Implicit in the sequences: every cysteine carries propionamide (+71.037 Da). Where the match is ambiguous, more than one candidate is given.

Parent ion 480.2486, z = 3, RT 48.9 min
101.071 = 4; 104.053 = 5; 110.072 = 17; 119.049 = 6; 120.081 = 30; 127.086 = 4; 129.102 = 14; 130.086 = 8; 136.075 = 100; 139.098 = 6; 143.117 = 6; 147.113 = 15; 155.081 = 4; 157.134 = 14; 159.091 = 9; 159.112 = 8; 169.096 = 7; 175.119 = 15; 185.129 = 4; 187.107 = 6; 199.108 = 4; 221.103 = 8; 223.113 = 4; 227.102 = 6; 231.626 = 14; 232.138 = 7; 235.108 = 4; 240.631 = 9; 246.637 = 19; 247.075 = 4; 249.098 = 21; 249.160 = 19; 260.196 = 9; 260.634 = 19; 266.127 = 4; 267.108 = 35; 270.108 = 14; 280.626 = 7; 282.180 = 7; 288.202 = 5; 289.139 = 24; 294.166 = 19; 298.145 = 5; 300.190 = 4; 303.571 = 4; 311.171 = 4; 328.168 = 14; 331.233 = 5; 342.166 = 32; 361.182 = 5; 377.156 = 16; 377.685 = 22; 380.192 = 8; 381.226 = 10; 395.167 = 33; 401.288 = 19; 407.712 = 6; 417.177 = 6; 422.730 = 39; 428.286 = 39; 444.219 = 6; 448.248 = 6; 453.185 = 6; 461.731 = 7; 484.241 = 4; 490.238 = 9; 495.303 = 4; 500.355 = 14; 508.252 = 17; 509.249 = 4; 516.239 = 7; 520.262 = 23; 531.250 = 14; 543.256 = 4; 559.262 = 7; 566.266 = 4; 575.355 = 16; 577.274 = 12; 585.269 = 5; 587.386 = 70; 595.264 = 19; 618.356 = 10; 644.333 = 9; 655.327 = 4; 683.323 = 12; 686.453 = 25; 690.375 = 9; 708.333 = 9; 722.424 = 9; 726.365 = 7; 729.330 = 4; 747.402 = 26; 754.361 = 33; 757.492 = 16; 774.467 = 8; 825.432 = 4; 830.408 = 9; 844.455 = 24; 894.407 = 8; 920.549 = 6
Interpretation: EHQISPGDFPALK (prob. 99%)
Modified residues: none
Elemental formula: C65H99N17O20
Bonds covered: 11 of 12
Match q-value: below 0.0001
Ions assigned: 101.071 (imm(Q)), 110.072 (imm(H)), 120.081 (imm(F)), 129.102 (y1-H2O), 130.086 (y1-NH3), 147.113 (y1), 249.098 (b2-H2O), 260.196 (y2), 267.108 (b2), 270.108 (PGD internal), 282.180 (PAL internal), 289.139 (b5-H2O++), 298.145 (b5++), 331.233 (y3), 377.156 (b3-H2O), 395.167 (b3), 417.177 (PGDF internal), 422.730 (y8++), 428.286 (y4), 490.238 (b4-H2O), 508.252 (b4), 575.355 (y5), 577.274 (b5-H2O), 585.269 (PGDFPA internal), 690.375 (y6), 747.402 (y7), 844.455 (y8)
Apparently also in the isolation window: RHPEYAVSVLLR, charge 3, m/z 480.61; its peaks: 175.119 (y1), 288.202 (y2), 294.166 (b2), 401.288 (y3), 500.355 (y4), 520.262 (b4), 587.386 (y5), 683.323 (b5), 686.453 (y6), 754.361 (b6), 757.492 (y7), 920.549 (y8)

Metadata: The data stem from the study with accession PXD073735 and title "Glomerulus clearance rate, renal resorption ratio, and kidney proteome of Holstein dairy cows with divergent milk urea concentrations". This one is from Bos taurus. Sample conditions: strain: German Holstein; material: kidney cortex and medulla; medium: total mixed ration, 15% crude protein. Protein digestion was performed with trypsin. The instrument was Q Exactive HF.